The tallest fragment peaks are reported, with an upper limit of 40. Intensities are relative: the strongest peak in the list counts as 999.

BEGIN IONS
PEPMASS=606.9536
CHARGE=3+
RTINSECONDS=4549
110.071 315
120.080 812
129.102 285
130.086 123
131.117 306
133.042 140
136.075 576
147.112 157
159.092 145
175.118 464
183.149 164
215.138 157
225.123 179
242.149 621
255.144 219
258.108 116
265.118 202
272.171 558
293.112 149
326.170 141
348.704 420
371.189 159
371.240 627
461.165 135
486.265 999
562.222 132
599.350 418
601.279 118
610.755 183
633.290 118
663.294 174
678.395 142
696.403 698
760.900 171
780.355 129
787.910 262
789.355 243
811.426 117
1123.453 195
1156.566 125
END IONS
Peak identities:
y4: 486.265
imm F: 120.080
y6: 696.403
y3: 371.240
b2: 242.149
imm Y: 136.075
y2: 272.171
y1: 175.118
y6(2+): 348.704
y5: 599.350
y13(2+): 789.355
y2-NH3: 255.144
internal EY-CO: 265.118
b9: 1123.453
b2-NH3: 225.123
b5: 663.294
b3: 371.189
internal EY: 293.112
y6-H2O: 678.395
internal DPI: 326.170
internal FT[Dehydrated]DD: 461.165
y13-H2O(2+): 780.355
y10: 1156.566
precursor-NH3(3+): 601.279
y7: 811.426
internal QE: 258.108
Call: IQEYEFT[Dehydrated]DDPIDVPR
Reliability: weak
Alternative assignments: IQEYEFTD[Dehydrated]DPIDVPR, weak
Neutral mass: 1817.839 Da

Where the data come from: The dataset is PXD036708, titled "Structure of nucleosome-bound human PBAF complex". The sample originates from Homo sapiens. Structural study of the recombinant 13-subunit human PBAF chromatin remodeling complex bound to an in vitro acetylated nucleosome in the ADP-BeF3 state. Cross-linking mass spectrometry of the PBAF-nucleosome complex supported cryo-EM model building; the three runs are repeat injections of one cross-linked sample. Sample conditions: strain: Expi293F; material: purified recombinant PBAF complex bound to acetylated nucleosome; treatment: DSS cross-linking with ADP-BeF3. Peptides were generated by digestion with trypsin. Measured on Q Exactive (HCD).